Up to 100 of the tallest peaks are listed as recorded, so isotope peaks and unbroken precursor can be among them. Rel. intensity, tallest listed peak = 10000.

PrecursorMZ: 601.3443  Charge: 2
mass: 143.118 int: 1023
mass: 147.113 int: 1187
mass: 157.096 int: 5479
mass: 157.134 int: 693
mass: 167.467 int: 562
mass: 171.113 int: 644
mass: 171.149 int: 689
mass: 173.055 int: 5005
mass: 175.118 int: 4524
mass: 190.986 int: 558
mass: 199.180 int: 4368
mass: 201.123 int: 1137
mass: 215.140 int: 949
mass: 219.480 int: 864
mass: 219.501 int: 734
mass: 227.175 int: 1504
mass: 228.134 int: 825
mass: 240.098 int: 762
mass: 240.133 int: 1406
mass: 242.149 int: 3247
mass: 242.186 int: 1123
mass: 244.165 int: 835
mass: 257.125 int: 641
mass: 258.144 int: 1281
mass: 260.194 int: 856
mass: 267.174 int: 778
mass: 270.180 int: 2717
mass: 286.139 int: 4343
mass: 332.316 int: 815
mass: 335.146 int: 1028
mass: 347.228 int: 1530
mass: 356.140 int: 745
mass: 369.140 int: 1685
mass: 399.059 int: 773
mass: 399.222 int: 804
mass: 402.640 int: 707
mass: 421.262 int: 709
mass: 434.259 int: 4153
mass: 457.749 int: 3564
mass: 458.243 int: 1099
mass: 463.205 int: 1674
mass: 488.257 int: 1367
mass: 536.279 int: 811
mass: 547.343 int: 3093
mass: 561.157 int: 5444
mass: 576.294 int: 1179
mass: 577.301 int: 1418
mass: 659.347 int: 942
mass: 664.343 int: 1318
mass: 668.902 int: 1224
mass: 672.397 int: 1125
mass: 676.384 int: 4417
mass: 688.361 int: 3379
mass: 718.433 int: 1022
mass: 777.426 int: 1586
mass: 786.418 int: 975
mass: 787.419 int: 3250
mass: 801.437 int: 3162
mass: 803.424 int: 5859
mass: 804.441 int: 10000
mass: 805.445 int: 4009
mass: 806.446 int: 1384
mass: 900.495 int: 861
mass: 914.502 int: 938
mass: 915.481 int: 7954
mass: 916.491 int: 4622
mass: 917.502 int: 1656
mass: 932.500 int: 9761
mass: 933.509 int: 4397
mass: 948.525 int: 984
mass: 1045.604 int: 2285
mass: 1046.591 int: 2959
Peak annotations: 147.113 y1, 260.194 y2, 347.228 y3, 434.259 y4, 547.343 y5, 676.384 y6, 804.441 y7, 932.500 y8, 157.096 b1, 270.180 b2, 787.419 y7-NH3, 915.481 y8-NH3, 457.749 y8-H2O^2, 458.243 y8-NH3^2, 242.186 a2, 201.123 int. LS, 242.149 int. IQ, 257.125 int. QQ, 805.445 y7 M+1, 806.446 y7 M+2, 916.491 y8-NH3 M+1, 917.502 y8-NH3 M+2, 933.509 y8 M+1
Proposed sequence: [Carbamyl]-LIQQELSSLK
Conf.: 99%
Other contenders: none found
PTMs: carbamylation on the N-terminus; Theoretical neutral mass: 1200.6714 Da; Precursor mass error: +2.2 ppm; Organism: Homo sapiens; Precursor neutral mass: 1200.674 Da

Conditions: The sample comes from Homo sapiens. Sample details: strain: NB4; material: cells; medium: RPMI-1640; method: label-free nanoLC-MS/MS, Q Exactive, Top10 HCD. enzyme=trypsin. MS2 fragmentation method: HCD.